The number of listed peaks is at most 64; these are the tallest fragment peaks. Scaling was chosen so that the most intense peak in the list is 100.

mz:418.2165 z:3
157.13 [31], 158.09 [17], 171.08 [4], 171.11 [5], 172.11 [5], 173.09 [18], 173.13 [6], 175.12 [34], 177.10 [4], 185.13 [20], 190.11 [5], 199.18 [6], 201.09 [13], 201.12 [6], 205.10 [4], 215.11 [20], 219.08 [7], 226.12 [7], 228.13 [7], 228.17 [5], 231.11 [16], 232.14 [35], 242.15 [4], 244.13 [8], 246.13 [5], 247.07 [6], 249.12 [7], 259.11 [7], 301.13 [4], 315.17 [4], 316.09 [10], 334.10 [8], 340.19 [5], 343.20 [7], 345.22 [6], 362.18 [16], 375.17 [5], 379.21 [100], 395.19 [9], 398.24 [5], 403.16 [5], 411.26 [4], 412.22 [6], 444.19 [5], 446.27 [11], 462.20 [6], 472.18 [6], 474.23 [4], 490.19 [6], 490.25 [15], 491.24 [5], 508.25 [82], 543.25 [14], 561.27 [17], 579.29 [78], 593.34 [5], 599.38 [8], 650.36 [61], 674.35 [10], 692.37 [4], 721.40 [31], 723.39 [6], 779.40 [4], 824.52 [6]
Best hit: VKDMSLAEFGR, 99%
Modified residues: none | Formula: C54H89N15O17S | Calculated monoisotopic mass: 1251.6282 Da | Explained intensity: 68% | Bonds covered: 9 of 10 | Precursor neutral mass: 1251.628 Da | Residues the ladder does not order: V1-K2
Peak annotations: [(157.13, "LA-CO internal"), (158.09, "y1-NH3"), (173.09, "AE-CO internal"), (173.13, "SL-CO internal"), (175.12, "y1"), (177.10, "FG-CO internal"), (185.13, "LA internal"), (190.11, "y3^2"), (201.09, "AE internal"), (201.12, "SL internal"), (205.10, "FG internal"), (215.11, "y2-NH3"), (219.08, "MS internal"), (228.17, "b2"), (232.14, "y2"), (244.13, "KD internal"), (247.07, "DM internal"), (316.09, "DMS-H2O internal"), (334.10, "DMS internal"), (343.20, "b3"), (362.18, "y3-NH3"), (375.17, "KDM internal"), (379.21, "y3"), (412.22, "parent-H2O^3"), (462.20, "KDMS internal"), (474.23, "b4"), (508.25, "y4"), (543.25, "b5-H2O"), (561.27, "b5"), (579.29, "y5"), (674.35, "b6"), (692.37, "y6"), (779.40, "y7")]

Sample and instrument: Enzyme: trypsin. Spectrometer: Q Exactive.